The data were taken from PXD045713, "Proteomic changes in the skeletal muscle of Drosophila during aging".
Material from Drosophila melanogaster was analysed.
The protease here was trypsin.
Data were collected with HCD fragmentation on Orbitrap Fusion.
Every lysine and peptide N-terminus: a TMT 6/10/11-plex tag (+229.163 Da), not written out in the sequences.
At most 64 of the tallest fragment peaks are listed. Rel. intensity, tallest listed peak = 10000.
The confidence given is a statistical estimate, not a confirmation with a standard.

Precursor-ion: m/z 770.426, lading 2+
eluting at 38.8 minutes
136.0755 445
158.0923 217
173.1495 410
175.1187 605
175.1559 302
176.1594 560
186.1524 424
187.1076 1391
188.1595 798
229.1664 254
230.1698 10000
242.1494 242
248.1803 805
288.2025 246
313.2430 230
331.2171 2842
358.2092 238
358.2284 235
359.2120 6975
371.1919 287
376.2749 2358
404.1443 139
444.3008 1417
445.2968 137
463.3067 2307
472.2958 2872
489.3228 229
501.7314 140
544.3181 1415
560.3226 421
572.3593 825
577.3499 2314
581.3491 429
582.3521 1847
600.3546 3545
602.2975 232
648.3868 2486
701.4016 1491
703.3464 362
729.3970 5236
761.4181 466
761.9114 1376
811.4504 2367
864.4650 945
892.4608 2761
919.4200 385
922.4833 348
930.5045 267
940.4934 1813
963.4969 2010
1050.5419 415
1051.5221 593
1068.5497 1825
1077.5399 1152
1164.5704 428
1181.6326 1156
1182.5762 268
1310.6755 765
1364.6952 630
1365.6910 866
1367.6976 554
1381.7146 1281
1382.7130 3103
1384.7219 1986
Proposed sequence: EIQEYANSK
Confidence: 99%
Formula: C62[13C]8H112N14[15N]2O22
Calculated monoisotopic mass: 1538.8346 Da
Explained intensity: 75%
Bond coverage: 8 of 8
Source protein: Ras-related protein Rab-30 (Rab30, Q9VM50)
Residues: 104-112
Observed mass: 1538.837 Da
Residues the ladder does not order: none
Assigned peaks: [(376.2749, "y1 +K"), (463.3067, "y2 +S"), (577.3499, "y3 +N"), (648.3868, "y4 +A"), (811.4504, "y5 +Y"), (940.4934, "y6 +E"), (1068.5497, "y7 +Q"), (1181.6326, "y8 +I"), (359.2120, "b1 +E"), (472.2958, "b2 +I"), (600.3546, "b3 +Q"), (729.3970, "b4 +E"), (892.4608, "b5 +Y"), (963.4969, "b6 +A"), (1077.5399, "b7 +N"), (1164.5704, "b8 +S"), (445.2968, "y2-H2O"), (560.3226, "y3-NH3"), (922.4833, "y6-H2O"), (1050.5419, "y7-H2O"), (1051.5221, "y7-NH3"), (331.2171, "a1"), (444.3008, "a2"), (572.3593, "a3"), (701.4016, "a4"), (864.4650, "a5"), (761.4181, "precursor-H2O(2+)"), (761.9114, "precursor-NH3(2+)"), (242.1494, "internal-IQ"), (371.1919, "internal-IQE"), (136.0755, "imm(Y)"), (230.1698, "whole tag")]